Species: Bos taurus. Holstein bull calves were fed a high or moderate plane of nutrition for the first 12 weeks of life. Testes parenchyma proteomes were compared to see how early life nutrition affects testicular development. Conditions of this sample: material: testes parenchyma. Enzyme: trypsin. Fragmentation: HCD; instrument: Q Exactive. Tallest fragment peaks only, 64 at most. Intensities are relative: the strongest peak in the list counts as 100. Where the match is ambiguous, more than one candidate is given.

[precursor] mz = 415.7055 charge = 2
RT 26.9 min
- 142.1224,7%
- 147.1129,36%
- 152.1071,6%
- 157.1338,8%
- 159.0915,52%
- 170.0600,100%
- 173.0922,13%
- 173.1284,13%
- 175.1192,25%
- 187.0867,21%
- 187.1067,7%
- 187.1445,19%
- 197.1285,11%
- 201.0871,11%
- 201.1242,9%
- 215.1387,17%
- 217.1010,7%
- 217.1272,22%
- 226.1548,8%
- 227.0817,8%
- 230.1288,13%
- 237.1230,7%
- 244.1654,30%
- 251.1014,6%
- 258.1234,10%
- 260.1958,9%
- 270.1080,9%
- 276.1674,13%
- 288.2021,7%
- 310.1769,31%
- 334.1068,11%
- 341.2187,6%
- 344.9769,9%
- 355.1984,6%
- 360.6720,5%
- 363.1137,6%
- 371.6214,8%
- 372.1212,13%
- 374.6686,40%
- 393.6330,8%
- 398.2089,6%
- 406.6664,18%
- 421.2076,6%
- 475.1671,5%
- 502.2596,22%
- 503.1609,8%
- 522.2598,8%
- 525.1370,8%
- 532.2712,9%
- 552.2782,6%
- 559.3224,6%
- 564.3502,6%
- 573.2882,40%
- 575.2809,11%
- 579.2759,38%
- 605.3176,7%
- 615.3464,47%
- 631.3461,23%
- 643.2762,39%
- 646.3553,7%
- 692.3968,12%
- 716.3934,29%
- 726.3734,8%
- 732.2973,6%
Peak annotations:
* 147.11 = y1
* 159.09 = W immonium
* 226.15 = y2-H2O
* 230.13 = a2
* 244.17 = y2
* 258.12 = b2
* 355.20 = y3-H2O
* 573.29 = y5
Best match: AWAEEPK
Match probability: 0.95
Elemental formula: C38H55N9O12 | Monoisotopic mass: 829.3970 Da | Explained intensity: 19% | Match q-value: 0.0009 | Species: Bos taurus | Order not shown by the fragments: A1-W2, A3-E5